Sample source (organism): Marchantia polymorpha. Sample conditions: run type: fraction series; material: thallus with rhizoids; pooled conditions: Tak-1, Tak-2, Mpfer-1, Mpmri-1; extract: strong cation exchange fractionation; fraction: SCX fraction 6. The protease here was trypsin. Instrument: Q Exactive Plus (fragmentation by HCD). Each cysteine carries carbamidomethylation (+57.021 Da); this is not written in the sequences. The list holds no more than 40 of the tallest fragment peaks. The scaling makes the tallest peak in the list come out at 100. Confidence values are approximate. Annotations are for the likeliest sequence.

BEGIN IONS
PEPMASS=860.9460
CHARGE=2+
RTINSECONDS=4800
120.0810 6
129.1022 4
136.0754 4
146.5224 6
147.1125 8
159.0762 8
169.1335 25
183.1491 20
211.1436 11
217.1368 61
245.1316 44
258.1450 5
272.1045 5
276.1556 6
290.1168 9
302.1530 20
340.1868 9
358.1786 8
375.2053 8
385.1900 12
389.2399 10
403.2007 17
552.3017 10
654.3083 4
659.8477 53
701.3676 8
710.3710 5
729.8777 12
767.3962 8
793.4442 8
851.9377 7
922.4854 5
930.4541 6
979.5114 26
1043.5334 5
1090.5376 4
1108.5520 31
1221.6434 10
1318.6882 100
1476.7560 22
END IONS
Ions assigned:
y1 +K	147.1125
y2 +E	276.1556
y3 +L	389.2399
y4 +Y	552.3017
y6 +QL	793.4442
y7 +E	922.4854
y8 +G	979.5114
y9 +E	1108.5520
y10 +I	1221.6434
y11 +P	1318.6882
y11²⁺	659.8477
y12²⁺ +T	710.3710
y13 +G	1476.7560
b2 +IM	245.1316
b3 +G	302.1530
b4 +T	403.2007
y1-H2O	129.1022
y2-H2O	258.1450
y9-H2O	1090.5376
y12-H2O²⁺	701.3676
y13-H2O²⁺	729.8777
b4-H2O	385.1900
a2	217.1368
a4	375.2053
p-H2O²⁺	851.9377
internal-GT	159.0762
internal-PI-CO	183.1491
internal-PI	211.1436
internal-MGT-H2O	272.1045
internal-MGT	290.1168
internal-PIE	340.1868
internal-PIEGEQ	654.3083
imm. Y	136.0754
Best match: IMGTPIEGEQLYLEK - very high, 99%
Formula: C77H125N17O25S; Monoisotopic mass: 1719.8753 Da; Precursor error: +1.2 ppm; Intensity explained: 90%; Bonds covered: 12 of 14; Measured neutral mass: 1719.877 Da